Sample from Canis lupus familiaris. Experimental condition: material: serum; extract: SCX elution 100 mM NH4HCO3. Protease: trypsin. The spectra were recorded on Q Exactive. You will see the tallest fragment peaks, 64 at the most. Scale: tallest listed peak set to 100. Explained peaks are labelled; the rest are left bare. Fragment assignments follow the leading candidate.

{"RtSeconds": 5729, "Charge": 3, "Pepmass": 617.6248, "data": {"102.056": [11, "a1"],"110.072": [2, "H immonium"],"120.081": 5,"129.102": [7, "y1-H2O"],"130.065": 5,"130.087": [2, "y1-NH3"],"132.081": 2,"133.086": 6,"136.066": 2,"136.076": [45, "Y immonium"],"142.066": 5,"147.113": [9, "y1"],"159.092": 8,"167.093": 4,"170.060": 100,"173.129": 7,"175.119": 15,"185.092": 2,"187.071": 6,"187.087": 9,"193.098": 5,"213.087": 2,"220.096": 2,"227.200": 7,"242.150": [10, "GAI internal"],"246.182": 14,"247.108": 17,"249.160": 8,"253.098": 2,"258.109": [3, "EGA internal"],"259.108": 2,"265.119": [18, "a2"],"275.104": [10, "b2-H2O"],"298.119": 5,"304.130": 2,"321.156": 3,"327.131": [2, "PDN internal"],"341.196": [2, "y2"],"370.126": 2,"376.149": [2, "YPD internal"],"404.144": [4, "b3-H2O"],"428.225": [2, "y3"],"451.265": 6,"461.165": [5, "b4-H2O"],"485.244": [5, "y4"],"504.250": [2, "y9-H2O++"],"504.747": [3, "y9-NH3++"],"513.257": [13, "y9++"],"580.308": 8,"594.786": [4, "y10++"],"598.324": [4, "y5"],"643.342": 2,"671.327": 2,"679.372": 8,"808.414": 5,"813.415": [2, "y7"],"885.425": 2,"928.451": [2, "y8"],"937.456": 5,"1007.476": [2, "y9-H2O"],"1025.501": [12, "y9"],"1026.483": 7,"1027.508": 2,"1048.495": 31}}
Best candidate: EYEGAIYPDNTIGSH[Carbamidomethyl]K
Reliability: strong, 90%
Mods: carbamidomethylation on H15
Precursor error: +2.3 ppm
Bond coverage: 9 of 15
Order not fixed by the main ion series: E1-I6, N10-T11